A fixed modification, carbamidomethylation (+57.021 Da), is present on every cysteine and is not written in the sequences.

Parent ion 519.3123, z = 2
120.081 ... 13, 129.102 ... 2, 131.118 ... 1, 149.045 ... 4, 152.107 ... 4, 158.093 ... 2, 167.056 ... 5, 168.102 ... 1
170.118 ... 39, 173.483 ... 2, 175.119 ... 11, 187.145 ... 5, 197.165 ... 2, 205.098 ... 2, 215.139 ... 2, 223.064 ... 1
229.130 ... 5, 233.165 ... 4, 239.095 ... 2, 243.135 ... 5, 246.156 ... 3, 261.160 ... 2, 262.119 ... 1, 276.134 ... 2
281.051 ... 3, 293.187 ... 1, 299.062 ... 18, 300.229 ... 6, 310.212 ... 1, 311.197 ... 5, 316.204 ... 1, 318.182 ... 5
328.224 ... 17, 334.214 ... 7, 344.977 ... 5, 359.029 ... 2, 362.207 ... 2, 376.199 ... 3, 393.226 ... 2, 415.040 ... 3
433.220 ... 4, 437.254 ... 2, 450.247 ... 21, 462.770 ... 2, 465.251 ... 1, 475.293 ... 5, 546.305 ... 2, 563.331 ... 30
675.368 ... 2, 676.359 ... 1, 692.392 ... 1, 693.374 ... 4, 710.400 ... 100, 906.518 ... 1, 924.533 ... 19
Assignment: LK[hydroxyisobutyryl]FLGFAR
Conf.: 0.90
Modifications: hydroxyisobutyrylation on K2; Explained intensity: 71%; Bond coverage: 7 of 7; Source protein: Ganglioside-induced differentiation-associated protein 1 (Gdap1, O88741); Protein positions: 258-265; Protein's organism: Mus musculus; Observed mass: 1036.610 Da; Residues whose order the peaks leave open: none
Matched peaks: 120.081 is Imm-F | 158.093 is y1-NH3 | 175.119 is y1 | 205.098 is int. GF | 229.130 is y2-NH3 | 233.165 is int. FL-CO | 246.156 is y2 | 261.160 is int. FL | 276.134 is int. GFA | 300.229 is a2 | 310.212 is b2-H2O | 311.197 is b2-NH3 | 318.182 is int. FLG | 328.224 is b2 | 334.214 is int. K[hydroxyisobutyryl]F-CO | 362.207 is int. K[hydroxyisobutyryl]F | 376.199 is y3-NH3 | 393.226 is y3 | 433.220 is y4-NH3 | 450.247 is y4 | 462.770 is y7 2+ | 465.251 is int. FLGF | 475.293 is b3 | 546.305 is y5-NH3 | 563.331 is y5 | 693.374 is y6-NH3 | 710.400 is y6 | 924.533 is y7

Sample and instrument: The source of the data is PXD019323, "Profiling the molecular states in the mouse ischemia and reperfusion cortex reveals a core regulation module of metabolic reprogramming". The specimen is from Mus musculus. Enzyme: trypsin. Spectra were acquired by HCD fragmentation; the instrument was Q Exactive Plus.